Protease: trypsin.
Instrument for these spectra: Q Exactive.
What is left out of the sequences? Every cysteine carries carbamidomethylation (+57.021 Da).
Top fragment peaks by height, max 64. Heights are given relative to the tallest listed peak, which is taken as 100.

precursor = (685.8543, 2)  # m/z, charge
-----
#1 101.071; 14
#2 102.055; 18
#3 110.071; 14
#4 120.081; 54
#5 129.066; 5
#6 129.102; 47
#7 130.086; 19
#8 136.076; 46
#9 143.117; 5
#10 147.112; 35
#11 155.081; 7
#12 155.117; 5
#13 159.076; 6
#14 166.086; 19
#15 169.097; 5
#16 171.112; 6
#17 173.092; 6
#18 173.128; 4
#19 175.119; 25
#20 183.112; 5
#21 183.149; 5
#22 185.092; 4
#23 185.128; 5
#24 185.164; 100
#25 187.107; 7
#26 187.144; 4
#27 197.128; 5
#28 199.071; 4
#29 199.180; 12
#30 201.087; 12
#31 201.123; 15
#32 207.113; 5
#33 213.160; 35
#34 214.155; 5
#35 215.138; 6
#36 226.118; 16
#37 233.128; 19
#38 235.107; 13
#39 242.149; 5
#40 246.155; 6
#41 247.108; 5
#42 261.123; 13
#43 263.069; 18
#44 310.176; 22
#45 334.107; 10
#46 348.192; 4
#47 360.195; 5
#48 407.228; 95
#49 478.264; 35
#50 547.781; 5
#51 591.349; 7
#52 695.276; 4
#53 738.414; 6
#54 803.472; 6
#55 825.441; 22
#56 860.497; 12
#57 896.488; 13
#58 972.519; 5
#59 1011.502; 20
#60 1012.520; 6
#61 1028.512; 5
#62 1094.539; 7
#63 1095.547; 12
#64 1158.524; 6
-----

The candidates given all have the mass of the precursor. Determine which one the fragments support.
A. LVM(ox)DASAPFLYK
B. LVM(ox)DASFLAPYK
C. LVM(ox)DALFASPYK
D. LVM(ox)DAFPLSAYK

B, LVM(ox)DASFLAPYK.

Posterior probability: 0.99
Marked peaks:
147.112,y(1)+
310.176,y(2)+
407.228,y(3)+
478.264,y(4)+
591.349,y(5)+
738.414,y(6)+
825.441,y(7)+
896.488,y(8)+
213.160,b(2)+
360.195,b(3)+
129.102,y(1)-H2O+
130.086,y(1)-NH3+
185.164,a(2)+
159.076,AS internal
169.097,AP internal
185.128,LA internal
207.113,SF-CO internal
233.128,PY-CO internal
235.107,SF internal
247.108,VM(ox) internal
261.123,PY internal
263.069,M(ox)D internal
334.107,M(ox)DA internal
348.192,SFL internal
120.081,imm. F
136.076,imm. Y